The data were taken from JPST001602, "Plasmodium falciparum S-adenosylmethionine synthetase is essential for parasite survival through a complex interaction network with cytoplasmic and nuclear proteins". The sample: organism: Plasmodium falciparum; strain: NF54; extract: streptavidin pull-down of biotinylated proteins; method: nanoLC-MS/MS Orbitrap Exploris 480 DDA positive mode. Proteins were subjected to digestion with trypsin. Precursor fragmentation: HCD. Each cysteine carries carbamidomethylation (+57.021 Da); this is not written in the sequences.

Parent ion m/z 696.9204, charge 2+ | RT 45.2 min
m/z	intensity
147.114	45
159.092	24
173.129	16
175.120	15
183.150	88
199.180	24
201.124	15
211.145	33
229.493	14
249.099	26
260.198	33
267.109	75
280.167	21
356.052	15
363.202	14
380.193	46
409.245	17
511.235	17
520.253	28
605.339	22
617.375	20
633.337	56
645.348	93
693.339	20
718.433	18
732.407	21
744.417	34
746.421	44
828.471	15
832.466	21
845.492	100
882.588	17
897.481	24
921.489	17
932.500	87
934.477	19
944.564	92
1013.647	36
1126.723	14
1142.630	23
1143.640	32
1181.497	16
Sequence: (ac)-SHLMSLPIVLLK (0.99)
Elemental formula: C65H113N15O16S
Error: +3.7 ppm
Share of listed intensity explained: 23%
Backbone bonds with an ion: 6 of 11
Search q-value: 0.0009
Peak identities: y1 = 147.114 | b2-H2O = 249.099 | y2 = 260.198 | b2 = 267.109 | b3 = 380.193 | b4 = 511.235 | b6-H2O = 693.339 | b8 = 921.489 | y9 = 1013.647 | y10 = 1126.723